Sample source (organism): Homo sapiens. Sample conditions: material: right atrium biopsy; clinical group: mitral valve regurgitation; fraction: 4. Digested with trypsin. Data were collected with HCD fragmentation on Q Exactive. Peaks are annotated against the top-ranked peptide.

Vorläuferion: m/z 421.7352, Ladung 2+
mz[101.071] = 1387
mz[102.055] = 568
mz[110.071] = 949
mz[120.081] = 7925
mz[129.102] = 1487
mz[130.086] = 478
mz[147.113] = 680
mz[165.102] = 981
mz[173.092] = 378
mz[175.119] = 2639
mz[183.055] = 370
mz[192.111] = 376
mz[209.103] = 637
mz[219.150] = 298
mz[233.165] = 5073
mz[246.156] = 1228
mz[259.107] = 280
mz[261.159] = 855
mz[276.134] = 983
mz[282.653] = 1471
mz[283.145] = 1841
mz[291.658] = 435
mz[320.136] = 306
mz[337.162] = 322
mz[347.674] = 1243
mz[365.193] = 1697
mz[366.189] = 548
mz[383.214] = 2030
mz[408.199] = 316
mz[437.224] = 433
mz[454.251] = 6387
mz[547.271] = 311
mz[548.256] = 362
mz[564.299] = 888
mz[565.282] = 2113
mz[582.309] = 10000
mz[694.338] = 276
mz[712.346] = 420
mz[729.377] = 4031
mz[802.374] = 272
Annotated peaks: y1 +R (175.119) | y2 +A (246.156) | y3 +H (383.214) | y4 +A (454.251) | y5 +Q (582.309) | y5++ (291.658) | y6 +F (729.377) | y6++ (365.193) | b2 +LF (261.159) | y3-NH3 (366.189) | y4-NH3 (437.224) | y5-NH3 (565.282) | y5-NH3++ (283.145) | y6-NH3 (712.346) | a2 (233.165) | internal AH (209.103) | internal FQ (276.134) | internal QAH (337.162) | internal QAHA (408.199) | imm Q (101.071) | imm H (110.071) | imm F (120.081)
Proposed sequence: LFQAHAR, probability 0.99
Modified residues: none | Calculated mass: 841.4559 Da | Intensity explained: 83% | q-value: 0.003